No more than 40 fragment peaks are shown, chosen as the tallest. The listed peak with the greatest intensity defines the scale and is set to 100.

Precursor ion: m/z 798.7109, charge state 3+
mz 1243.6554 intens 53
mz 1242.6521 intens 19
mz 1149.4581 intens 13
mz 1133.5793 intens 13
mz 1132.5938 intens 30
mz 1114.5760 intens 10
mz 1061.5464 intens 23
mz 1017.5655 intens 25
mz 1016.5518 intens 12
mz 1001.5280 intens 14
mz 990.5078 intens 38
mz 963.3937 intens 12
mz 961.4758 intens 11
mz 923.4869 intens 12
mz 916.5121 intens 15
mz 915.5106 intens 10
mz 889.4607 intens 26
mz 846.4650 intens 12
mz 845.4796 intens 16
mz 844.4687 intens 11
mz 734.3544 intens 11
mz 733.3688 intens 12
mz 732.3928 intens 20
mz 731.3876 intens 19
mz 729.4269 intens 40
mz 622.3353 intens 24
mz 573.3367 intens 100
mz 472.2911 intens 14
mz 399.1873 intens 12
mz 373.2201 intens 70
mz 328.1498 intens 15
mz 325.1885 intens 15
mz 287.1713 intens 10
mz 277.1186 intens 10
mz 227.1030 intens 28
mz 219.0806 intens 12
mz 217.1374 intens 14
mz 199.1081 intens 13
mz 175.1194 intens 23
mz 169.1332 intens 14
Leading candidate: EKQDMAMEWIAATC[+57.0215]GVPLSTR
Confidence: 0.90
Precursor error: -2.9 ppm; Explained intensity: 37%; Protein's organism: Paracoccus denitrificans; Measured neutral mass: 2393.111 Da
Assignments:
y1: 175.12
y5^2: 287.17
y5: 573.34
y7: 729.43
y8: 889.46
b8: 963.39
y9: 990.51
y10: 1061.55
y11-18: 1114.58
y11: 1132.59

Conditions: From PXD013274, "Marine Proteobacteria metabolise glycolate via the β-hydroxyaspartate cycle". The sample comes from Paracoccus denitrificans PD1222. Recorded for this sample: strain: PD1222; material: cells; time: mid-exponential phase; extract: SDS lysate, tryptic peptides (SP3). Proteolytic enzyme: trypsin. Acquired on Q Exactive.